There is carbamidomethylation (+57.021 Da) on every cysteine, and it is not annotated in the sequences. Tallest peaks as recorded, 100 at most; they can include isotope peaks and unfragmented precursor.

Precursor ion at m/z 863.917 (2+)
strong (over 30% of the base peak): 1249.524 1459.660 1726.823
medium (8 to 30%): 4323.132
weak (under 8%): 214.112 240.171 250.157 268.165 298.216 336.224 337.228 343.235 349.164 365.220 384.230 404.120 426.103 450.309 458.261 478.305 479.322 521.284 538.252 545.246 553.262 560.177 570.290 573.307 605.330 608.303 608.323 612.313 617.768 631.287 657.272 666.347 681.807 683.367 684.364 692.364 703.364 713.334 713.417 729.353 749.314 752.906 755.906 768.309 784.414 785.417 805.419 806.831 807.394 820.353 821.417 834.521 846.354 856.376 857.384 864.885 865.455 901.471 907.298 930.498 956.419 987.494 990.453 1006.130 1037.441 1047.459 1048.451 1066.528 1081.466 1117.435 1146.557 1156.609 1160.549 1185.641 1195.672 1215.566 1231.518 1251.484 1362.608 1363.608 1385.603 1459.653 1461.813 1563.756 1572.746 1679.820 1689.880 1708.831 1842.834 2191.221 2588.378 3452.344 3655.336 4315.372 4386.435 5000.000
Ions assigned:
343.235	y3+
458.261	y4+
605.330	y5+
692.364	y6+
807.394	y7+
1037.441	y9+
1249.524	y11+
1362.608	y12+
681.807	y12++
1459.660	y13+
1572.746	y14+
268.165	b3+
365.220	b4+
478.305	b5+
805.419	b8+
1231.518	y11-H2O+
250.157	b3-H2O+
240.171	a3+
450.309	a5+
1726.823	prec+
538.252	internal PLPDD
Ranking: {"GPIPLPDDDDSFDPVK": "fairly confident"}
PTMs: none
Elemental formula: C77H115N17O28
Share of listed intensity explained: 69%
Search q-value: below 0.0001
Measured neutral mass: 1725.819 Da

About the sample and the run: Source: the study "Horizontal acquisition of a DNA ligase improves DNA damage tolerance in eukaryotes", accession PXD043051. This sample is of Adineta vaga origin. Experimental condition: material: whole animal soluble protein extract. The protein sample was treated with trypsin for digestion. MS/MS acquired on timsTOF Pro.